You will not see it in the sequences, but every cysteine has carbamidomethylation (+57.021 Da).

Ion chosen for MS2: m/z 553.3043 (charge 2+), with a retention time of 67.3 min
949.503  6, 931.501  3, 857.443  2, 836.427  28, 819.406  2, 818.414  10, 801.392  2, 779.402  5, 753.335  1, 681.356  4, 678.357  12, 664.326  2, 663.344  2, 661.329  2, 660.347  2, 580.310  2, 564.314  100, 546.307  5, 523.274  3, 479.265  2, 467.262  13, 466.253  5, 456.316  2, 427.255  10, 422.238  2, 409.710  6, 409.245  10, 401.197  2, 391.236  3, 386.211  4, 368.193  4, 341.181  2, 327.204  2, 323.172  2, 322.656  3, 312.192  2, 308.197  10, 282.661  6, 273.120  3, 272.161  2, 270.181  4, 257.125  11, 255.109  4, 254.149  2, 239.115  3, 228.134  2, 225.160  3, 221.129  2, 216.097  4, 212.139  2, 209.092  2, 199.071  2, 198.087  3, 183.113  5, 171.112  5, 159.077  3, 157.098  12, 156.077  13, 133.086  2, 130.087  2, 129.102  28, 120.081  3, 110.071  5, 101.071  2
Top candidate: GVIGTNPPITH - 99%
Modifications: none
Elemental formula: C49H80N14O15
Monoisotopic mass: 1104.5928 Da
Mass error: +1.2 ppm
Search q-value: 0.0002
Observed mass: 1104.594 Da
Residues the ladder does not order: G1-V2, P8-I9
Peak identities:
564.314  y5
836.427  y8
129.102  a2
467.262  y4
156.077  y1
157.098  b2
678.357  y6
257.125  y2
308.197  internal PPI
409.245  internal PPIT
818.414  y8-H2O
282.661  y5^2
409.710  y8-H2O^2
949.503  y9
171.112  internal IG
466.253  y9-H2O^2
779.402  y7
546.307  y5-H2O
110.071  H immonium
216.097  internal TN
255.109  internal GTN-H2O
270.181  b3
273.120  internal GTN
931.501  y9-H2O
159.077  internal GT
198.087  internal TN-H2O
239.115  y2-H2O
327.204  b4
272.161  internal IGT
661.329  y6-NH3
312.192  internal PIT
819.406  y8-NH3
254.149  internal IGT-H2O
660.347  y6-H2O
422.238  internal NPPI

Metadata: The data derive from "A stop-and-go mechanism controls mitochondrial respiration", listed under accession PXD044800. Organism(s): Saccharomyces cerevisiae. Experimental condition: material: mitochondria. Cleaved with trypsin. Measurements were performed with Orbitrap Exploris 480 as the instrument.